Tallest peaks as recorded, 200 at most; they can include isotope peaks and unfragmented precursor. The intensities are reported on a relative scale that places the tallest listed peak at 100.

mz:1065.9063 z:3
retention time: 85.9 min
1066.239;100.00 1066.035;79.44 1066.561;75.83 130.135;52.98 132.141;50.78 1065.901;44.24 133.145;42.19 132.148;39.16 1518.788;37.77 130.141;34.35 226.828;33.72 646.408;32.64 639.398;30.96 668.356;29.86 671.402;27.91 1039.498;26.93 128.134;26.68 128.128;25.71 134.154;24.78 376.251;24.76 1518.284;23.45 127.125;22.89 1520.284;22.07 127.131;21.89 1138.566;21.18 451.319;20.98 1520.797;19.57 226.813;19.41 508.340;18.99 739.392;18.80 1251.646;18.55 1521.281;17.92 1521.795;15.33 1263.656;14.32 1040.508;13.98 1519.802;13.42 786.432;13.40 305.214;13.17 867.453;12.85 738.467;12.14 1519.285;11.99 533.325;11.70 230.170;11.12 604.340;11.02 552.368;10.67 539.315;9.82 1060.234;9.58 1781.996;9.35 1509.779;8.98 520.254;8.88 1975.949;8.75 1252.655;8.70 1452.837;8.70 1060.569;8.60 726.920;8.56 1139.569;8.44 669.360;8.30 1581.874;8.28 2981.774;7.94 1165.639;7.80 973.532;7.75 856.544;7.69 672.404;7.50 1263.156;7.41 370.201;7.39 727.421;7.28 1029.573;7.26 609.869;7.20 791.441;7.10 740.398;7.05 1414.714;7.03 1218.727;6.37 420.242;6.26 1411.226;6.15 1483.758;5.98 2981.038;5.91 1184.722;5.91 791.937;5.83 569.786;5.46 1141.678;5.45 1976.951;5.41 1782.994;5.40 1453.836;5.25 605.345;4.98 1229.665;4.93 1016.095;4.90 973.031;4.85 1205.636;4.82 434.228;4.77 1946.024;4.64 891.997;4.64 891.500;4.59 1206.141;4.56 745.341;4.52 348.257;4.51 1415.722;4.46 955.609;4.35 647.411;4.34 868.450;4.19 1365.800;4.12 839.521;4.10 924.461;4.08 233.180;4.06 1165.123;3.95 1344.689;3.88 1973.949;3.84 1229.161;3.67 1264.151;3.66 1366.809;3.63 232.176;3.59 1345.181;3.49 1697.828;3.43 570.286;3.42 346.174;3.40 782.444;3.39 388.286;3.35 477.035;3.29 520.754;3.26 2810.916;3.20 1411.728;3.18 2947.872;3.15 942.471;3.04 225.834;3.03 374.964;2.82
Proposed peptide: [+304.2071]-AYEAQGDVLYSIESFK[+304.2071]DYGK[+304.2071]
Reliability: 99%
Other candidates: none found
Mass error: +0.4 ppm; Intensity explained: 59%; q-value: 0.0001; Source protein: Cysteine--tRNA ligase (cysS, Q6MKR7); Protein positions: 134-153; Species: Bdellovibrio bacteriovorus; Residues the ladder does not order: G6-D7, S11-I12
Fragment matches:
1066.24 → precursor+++ 13C
130.14 → tag reporter
132.14 → tag reporter
1065.90 → precursor+++
133.15 → tag reporter
132.15 → tag reporter
130.14 → tag reporter
668.36 → b3+
671.40 → y3+
1039.50 → b7+
128.13 → tag reporter
128.13 → tag reporter
134.15 → tag reporter
376.25 → b1+
127.13 → tag reporter
127.13 → tag reporter
1138.57 → b8+
451.32 → y1+
508.34 → y2+
739.39 → b4+
1251.65 → b9+
1263.66 → b17++ 13C
1040.51 → b7+ 13C
786.43 → y4+
305.21 → cleaved tag
867.45 → b5+
539.32 → b2+
1060.23 → precursor-NH3+++
1782.00 → y10+
1252.66 → b9+ 13C
1452.84 → y7+
1060.57 → precursor-NH3+++ 13C
726.92 → y7++
1139.57 → b8+ 13C
669.36 → b3+ 13C
1581.87 → y8+
973.53 → y11++ 13C
672.40 → y3+ 13C
1263.16 → b17++
727.42 → y7++ 13C
1029.57 → y12++
609.87 → y5++
791.44 → y8++
740.40 → b4+ 13C
1414.71 → b10+
1218.73 → y5+
791.94 → y8++ 13C
1782.99 → y10+ 13C
1453.84 → y7+ 13C
1229.67 → y16++ 13C
973.03 → y11++
1205.64 → b16++
892.00 → y10++ 13C
891.50 → y10++
1206.14 → b16++ 13C
348.26 → a1+
1415.72 → b10+ 13C
868.45 → b5+ 13C
1365.80 → y6+
1165.12 → y15++
1344.69 → b18++
1229.16 → y16++
1264.15 → b17++ 13C2
1366.81 → y6+ 13C
1345.18 → b18++ 13C

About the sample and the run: Taxon: Bdellovibrio bacteriovorus HD100. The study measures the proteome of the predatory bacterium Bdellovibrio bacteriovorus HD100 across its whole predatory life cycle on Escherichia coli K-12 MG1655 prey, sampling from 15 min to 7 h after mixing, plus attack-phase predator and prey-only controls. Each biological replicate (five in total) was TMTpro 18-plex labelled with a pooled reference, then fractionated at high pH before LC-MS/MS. The sample: strain: HD100 and K-12 MG1655; material: cell pellet; genotype: wild type; medium: Ca/HEPES buffer. Proteins were digested with trypsin. Tandem mass spectra were obtained on Orbitrap Fusion Lumos.